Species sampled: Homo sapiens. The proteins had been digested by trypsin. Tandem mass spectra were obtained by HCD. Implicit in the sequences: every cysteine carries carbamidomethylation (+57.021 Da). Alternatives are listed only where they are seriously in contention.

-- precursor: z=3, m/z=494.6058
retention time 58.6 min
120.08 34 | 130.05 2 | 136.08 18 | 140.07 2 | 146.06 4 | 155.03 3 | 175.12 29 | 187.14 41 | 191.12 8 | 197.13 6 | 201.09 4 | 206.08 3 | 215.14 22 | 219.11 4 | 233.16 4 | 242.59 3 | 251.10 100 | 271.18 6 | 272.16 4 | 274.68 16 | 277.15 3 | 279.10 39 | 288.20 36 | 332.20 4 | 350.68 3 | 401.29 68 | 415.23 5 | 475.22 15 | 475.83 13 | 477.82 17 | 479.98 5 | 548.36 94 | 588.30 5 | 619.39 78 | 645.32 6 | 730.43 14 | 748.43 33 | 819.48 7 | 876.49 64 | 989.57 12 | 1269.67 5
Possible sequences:
- DYITLGAEAFLLR, near certain, 99%
PTMs: none
Chemical formula: C69H108N16O20
Theoretical neutral mass: 1480.7926 Da
Intensity explained: 91%
Cleavages seen: 10 of 12
Stretches of unproven order: D1-Y2, I3-T4
What each peak is:
- 251.10: a2
- 548.36: y4
- 619.39: y5
- 401.29: y3
- 876.49: y8
- 187.14: int IT-CO
- 279.10: b2
- 288.20: y2
- 120.08: Imm-F
- 748.43: y6
- 175.12: y1
- 215.14: int IT
- 136.08: Imm-Y
- 274.68: y4^2
- 475.22: b4-H2O
- 730.43: y6-H2O
- 989.57: y9
- 191.12: int AF-CO
- 819.48: y7
- 197.13: int IT-H2O
- 645.32: b6-H2O
- 271.18: y2-NH3
- 588.30: b5-H2O
- 332.20: int AFL
- 201.09: int AE
- 272.16: int TLG
- 219.11: int AF